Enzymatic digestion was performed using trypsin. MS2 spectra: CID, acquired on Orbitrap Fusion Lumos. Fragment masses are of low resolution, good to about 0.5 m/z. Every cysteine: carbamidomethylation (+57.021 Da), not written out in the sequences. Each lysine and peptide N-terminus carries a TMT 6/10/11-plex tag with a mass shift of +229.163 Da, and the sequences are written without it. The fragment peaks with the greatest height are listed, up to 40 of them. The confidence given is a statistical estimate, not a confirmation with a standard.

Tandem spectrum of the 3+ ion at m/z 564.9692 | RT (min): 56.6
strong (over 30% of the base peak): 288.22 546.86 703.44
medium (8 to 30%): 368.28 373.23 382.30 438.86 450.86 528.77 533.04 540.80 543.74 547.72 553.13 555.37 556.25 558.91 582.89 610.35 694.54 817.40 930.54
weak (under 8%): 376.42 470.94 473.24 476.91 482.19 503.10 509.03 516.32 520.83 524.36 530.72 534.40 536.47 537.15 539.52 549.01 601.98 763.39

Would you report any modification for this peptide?
No, none to report.

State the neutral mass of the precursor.
The calculation (m/z − 1.00728) × 3 returns 1691.886 Da.

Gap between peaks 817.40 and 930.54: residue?
The gap comes to 113.14. The residue that fits is leucine or isoleucine (L/I), residue mass 113.08.

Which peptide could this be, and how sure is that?
HTASHLSQQADLR
Assignment confidence: very strong
Next best: none close

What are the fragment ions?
[(288.22, "y2"), (382.30, "b5^2+"), (438.86, "b6^2+"), (473.24, "b7-18^2+"), (482.19, "b7^2+"), (534.40, "y9^2+"), (539.52, "b3"), (610.35, "b9^2+"), (694.54, "b11-18^2+"), (703.44, "b11^2+"), (763.39, "b5"), (817.40, "y7"), (930.54, "y8")]

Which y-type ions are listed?
y2, y7, y8 and y9.

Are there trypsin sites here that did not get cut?
It has none.